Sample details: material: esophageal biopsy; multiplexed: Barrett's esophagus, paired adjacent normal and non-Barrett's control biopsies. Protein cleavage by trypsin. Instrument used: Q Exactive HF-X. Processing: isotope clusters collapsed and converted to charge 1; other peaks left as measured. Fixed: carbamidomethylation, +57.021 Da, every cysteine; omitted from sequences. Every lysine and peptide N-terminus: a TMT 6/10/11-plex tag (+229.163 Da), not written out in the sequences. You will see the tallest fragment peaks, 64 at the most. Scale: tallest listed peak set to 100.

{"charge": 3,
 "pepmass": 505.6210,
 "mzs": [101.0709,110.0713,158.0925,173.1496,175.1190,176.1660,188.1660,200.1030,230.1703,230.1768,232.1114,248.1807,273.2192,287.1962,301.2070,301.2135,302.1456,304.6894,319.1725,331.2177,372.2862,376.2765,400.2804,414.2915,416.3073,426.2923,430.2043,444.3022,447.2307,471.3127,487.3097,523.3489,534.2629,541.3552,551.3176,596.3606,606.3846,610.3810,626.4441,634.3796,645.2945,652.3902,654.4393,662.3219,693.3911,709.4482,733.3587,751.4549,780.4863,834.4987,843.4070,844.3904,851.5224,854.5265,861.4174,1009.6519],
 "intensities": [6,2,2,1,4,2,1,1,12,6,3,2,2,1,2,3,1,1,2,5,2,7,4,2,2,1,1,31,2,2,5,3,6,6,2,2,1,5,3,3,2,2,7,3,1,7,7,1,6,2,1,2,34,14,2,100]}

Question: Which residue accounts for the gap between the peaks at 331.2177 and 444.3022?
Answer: The residue mass of leucine or isoleucine (L/I) is 113.0841, which matches the gap of 113.0845.

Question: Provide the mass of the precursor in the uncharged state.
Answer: 1513.841 Da [(m/z − 1.00728) × 3].

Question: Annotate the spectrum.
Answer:
175.1190	y1 +R
319.1725	y3 +GS
447.2307	y4 +Q
534.2629	y5 +S
662.3219	y6 +Q
733.3587	y7 +A
861.4174	y8 +Q
331.2177	b1 +T
444.3022	b2 +L
541.3552	b3 +P
654.4393	b4 +I
158.0925	y1-NH3
302.1456	y3-NH3
430.2043	y4-NH3
645.2945	y6-NH3
843.4070	y8-H2O
844.3904	y8-NH3
426.2923	b2-H2O
523.3489	b3-H2O
416.3073	a2
626.4441	a4
101.0709	Imm-Q
230.1703	whole tag

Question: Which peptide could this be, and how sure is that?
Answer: TLPIQAQSQGSR
Match probability: 0.99